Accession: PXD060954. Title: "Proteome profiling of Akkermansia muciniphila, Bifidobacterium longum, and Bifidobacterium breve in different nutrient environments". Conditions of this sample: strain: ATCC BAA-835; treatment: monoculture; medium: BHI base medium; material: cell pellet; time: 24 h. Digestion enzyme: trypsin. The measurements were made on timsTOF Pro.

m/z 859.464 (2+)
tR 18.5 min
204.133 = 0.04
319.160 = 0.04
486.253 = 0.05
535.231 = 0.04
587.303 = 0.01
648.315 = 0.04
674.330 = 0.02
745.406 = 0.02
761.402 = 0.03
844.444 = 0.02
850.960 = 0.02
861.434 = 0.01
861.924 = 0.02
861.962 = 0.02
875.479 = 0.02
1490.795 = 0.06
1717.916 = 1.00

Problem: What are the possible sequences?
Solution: LDKETSGLLLLTDDGK
Certainty: high
Other possibilities: LDKETSGLLLITDDGK [very low]

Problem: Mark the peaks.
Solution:
m/z 1717.916: precursor
m/z 486.253: b4
m/z 648.315: y6
m/z 319.160: y3
m/z 535.231: y5
m/z 204.133: y2
m/z 761.402: y7
m/z 674.330: b6
m/z 844.444: b8
m/z 745.406: y14^2+
m/z 587.303: b5

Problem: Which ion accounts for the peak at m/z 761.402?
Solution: The annotation at m/z 761.402 is y7, which stands for the last 7 residues (LLTDDGK), charge 1+.

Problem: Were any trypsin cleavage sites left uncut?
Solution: Missed sites: 1, after K3.